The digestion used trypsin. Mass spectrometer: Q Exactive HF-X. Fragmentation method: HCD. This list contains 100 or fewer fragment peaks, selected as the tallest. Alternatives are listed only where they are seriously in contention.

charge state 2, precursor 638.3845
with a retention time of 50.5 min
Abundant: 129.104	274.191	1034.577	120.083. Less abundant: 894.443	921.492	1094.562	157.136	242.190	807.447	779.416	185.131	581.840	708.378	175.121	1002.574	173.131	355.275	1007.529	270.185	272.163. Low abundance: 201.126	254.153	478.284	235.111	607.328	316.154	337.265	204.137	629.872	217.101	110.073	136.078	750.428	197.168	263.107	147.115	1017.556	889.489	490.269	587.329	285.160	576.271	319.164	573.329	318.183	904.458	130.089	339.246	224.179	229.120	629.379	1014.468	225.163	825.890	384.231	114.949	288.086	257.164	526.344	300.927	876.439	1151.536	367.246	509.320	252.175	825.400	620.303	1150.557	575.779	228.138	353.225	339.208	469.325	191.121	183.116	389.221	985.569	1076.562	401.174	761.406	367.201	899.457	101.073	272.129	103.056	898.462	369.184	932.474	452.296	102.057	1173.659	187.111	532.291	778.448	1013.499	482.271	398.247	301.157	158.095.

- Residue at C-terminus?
  That is arginine (R).

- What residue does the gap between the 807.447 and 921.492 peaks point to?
  The separation is 114.045, consistent with asparagine (N) at residue mass 114.043.

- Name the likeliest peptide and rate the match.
  LKLNGLFTDVR
ID confidence: 99%

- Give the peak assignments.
  imm(F) (120.083), y1-NH3 (158.095), y1 (175.121), b2-H2O (224.179), b2-NH3 (225.163), internal LN (228.138), b2 (242.190), y2-NH3 (257.164), y2 (274.191), internal LNG (285.160), internal TDV (316.154), b3-H2O (337.265), b3 (355.275), y6-NH3++ (367.201), y3 (389.221), internal LNGL (398.247), b4-NH3 (452.296), y4 (490.269), b5-NH3 (509.320), b5 (526.344), y10-NH3++ (573.329), y10++ (581.840), precursor-H2O++ (629.379), precursor-NH3++ (629.872), y6 (750.428), y7 (807.447), y8-NH3 (904.458), y8 (921.492), b9 (1002.574), y9-NH3 (1017.556), y9 (1034.577)